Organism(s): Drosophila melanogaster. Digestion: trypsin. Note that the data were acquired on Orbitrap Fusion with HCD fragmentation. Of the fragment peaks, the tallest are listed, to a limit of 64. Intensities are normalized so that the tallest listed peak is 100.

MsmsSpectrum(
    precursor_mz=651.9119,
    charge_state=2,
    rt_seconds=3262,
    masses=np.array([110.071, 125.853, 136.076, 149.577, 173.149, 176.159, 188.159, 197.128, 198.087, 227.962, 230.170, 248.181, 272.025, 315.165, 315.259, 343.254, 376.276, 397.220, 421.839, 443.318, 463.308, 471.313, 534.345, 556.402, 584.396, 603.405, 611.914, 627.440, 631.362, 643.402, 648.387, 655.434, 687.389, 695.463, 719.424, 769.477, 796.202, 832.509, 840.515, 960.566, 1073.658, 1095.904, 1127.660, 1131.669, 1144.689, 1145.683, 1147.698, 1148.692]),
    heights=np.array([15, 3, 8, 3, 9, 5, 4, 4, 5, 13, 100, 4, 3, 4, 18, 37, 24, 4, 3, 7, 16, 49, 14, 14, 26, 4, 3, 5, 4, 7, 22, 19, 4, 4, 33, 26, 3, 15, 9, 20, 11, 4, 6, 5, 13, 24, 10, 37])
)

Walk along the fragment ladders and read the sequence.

Charge 2+ and m/z 651.9119 put the neutral mass of the precursor at 1301.809 Da.

y ladder, read from the C-terminal end, beginning with water plus a proton (19.018):
y1 376.276: +357.258 = K(+229.16)
y2 463.308: +87.032 = S
y3 534.345: +71.037 = A
y4 648.387: +114.042 = N
y5 719.424: +71.037 = A
y6 832.509: +113.085 = L/I
y7 960.566: +128.057 = Q
Step from the final y ion to the whole peptide (MH+): 342.25 = L/I with the terminal +229.16

The b ladder begins at 1.007 (a proton) and is read from the N-terminus:
b1 343.254: +342.247 = L/I with the terminal +229.16
b2 471.313: +128.059 = Q
b3 584.396: +113.083 = L/I
b4 655.434: +71.038 = A
b5 769.477: +114.043 = N
b6 840.515: +71.038 = A
Remaining mass between the last b ion and MH+ - H2O: 444.29 = a mass that would fit K(+229.16) + S

The peptide [TMT6plex]-LQLANASK[TMT6plex] is the match, with a theoretical mass of 1301.807 Da. The ladders do not distinguish L from I.

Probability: 0.99
Marked peaks:
- cleaved tag, 230.170
- a1, 315.259
- b1, 343.254
- y1, 376.276
- a2, 443.318
- y2, 463.308
- b2, 471.313
- y3, 534.345
- a3, 556.402
- b3, 584.396
- a4, 627.440
- y4-NH3, 631.362
- p-NH3(2+), 643.402
- y4, 648.387
- b4, 655.434
- y5, 719.424
- b5, 769.477
- y6, 832.509
- b6, 840.515
- y7, 960.566